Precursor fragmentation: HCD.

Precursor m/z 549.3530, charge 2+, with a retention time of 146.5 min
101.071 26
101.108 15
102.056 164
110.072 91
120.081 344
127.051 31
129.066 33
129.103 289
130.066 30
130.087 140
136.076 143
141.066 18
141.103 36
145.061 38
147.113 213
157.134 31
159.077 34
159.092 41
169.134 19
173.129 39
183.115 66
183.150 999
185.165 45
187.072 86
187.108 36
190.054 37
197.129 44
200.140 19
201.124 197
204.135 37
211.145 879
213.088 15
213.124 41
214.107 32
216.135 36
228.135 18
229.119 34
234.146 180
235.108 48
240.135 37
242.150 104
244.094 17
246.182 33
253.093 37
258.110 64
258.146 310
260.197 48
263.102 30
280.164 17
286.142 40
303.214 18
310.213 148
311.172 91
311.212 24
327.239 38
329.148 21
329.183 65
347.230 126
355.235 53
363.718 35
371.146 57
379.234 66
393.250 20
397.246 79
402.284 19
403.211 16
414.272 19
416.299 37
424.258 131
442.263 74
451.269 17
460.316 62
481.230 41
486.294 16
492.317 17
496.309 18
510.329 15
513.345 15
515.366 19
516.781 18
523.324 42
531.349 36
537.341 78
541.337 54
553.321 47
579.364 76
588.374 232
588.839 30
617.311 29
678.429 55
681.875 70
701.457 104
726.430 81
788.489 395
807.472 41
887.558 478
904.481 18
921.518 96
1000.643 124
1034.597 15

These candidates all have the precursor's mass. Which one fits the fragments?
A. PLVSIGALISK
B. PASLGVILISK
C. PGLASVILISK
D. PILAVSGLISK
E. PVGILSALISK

Answer: A, PLVSIGALISK.

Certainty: very strong, 99%
Fragment matches:
int. GA-CO 101.071
immonium K 101.108
int. GA 129.066
y1-H2O 129.103
y1-NH3 130.087
y1 147.113
int. SI-CO 173.129
int. SI-H2O 183.115
a2 183.150
int. VS 187.108
int. SI 201.124
b2 211.145
y2-H2O 216.135
y2 234.146
int. SIG-H2O 240.135
int. IGA 242.150
int. SIG 258.146
b3 310.213
int. SIGA 329.183
y3 347.230
int. IGAL 355.235
b4-H2O 379.234
b4 397.246
y4 460.316
b5-H2O 492.317
b5 510.329
y5-H2O 513.345
y5 531.349
y6 588.374
y7 701.457
y8 788.489
y9 887.558
y10 1000.643